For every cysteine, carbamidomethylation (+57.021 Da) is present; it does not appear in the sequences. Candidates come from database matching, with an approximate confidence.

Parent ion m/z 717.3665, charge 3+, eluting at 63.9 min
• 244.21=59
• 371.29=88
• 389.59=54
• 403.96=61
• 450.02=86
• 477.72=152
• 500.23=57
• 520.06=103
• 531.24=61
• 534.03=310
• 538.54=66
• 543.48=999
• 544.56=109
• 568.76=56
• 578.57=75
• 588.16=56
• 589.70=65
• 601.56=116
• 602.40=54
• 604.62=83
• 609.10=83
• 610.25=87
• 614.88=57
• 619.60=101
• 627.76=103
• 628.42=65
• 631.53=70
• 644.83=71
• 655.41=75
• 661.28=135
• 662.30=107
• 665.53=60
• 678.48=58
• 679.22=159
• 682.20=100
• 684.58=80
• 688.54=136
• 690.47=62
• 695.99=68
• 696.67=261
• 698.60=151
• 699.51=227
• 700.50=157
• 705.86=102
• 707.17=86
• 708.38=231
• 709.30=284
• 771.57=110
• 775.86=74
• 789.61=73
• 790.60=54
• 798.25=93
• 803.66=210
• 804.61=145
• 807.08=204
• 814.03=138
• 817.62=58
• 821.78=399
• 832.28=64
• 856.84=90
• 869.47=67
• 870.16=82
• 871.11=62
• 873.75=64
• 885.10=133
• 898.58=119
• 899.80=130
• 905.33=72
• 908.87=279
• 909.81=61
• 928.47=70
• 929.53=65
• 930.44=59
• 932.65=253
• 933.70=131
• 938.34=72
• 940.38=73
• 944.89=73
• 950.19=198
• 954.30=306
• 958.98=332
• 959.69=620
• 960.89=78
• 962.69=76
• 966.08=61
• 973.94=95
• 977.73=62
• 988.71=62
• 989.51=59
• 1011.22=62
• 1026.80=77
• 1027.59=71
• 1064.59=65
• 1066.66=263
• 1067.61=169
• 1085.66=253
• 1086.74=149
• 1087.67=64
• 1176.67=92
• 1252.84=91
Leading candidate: GFSFVASSLVQEPSQQDVPK [0.90]
Modifications: none | Mass error: +4.0 ppm | Share of listed intensity explained: 10% | Bonds covered: 9 of 19 | Order taken from the database: G1-F2, S3-F4, Q11-E12, P13-V18, P19-K20
Annotation: 244.21 [y2]; 450.02 [y8++]; 578.57 [y10++]; 627.76 [y11++]; 684.58 [y12++]; 771.57 [y14++]; 807.08 [y15++]; 856.84 [y16++]; 898.58 [y8]; 954.30 [b18++]; 973.94 [y18++]

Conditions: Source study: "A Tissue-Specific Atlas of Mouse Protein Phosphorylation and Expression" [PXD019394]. Species of origin: Mus musculus. Sample details: run type: fraction series; material: brain; extract: whole proteome, in-gel tryptic digest; fraction: 5. Digested with trypsin. MS instrument: LTQ Orbitrap | fragmentation: CID. Fragment m/z values are accurate only to about 0.5.